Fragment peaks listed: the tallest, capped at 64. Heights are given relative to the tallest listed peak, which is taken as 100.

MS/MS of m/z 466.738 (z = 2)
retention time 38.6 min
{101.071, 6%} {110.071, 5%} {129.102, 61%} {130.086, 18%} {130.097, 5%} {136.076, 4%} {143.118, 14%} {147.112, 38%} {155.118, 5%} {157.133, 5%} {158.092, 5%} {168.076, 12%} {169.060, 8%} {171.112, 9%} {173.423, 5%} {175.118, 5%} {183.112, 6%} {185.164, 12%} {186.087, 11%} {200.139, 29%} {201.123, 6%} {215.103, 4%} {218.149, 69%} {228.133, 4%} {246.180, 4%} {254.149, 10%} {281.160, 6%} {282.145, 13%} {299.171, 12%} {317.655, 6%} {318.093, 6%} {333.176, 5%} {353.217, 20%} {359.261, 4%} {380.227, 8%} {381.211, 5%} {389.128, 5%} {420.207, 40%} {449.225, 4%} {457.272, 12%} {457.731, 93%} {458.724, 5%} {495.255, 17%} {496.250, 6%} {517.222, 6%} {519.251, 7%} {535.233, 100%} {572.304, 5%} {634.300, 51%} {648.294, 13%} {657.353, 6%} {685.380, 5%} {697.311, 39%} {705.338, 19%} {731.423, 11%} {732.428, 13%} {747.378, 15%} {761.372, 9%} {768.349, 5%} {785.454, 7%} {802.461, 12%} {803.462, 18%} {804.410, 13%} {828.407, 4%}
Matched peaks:
101.071 a1
129.102 y1-H2O
130.086 y1-NH3
143.118 int(GL-CO)
147.112 y1
158.092 a2
168.076 b2-H2O
169.060 b2-NH3
171.112 int(GL)
186.087 b2
201.123 y2-NH3
215.103 int(VD)
218.149 y2
281.160 b3-H2O
282.145 b3-NH3
299.171 b3
317.655 y6²⁺
318.093 int(DSD)
333.176 y3
380.227 b4-H2O
381.211 b4-NH3
389.128 int(DSDA)
420.207 y4
457.731 p-H2O²⁺
495.255 b5-H2O
517.222 y5-H2O
535.233 y5
634.300 y6
697.311 b7-H2O
768.349 b8-H2O
804.410 y8
Potential peptides:
1. QGLVDSDAK | 99%
Modifications: none
Calculated mass: 931.4611 Da
Intensity explained: 70%
Bond coverage: 8 of 8
Observed mass: 931.461 Da
Order taken from the database: none
Apparently also in the isolation window: KAGTVDLVK [z=2] - b2 200.139, y2 246.180, y3 359.261, b6 572.304, y7 731.423, y8 802.461

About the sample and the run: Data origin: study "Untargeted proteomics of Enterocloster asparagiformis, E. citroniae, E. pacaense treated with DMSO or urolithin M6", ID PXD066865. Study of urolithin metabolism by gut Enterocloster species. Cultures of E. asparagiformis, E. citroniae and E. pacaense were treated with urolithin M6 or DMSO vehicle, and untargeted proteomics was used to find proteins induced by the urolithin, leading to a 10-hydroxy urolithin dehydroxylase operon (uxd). Enzymatic digestion was performed using trypsin. Run on Orbitrap Fusion.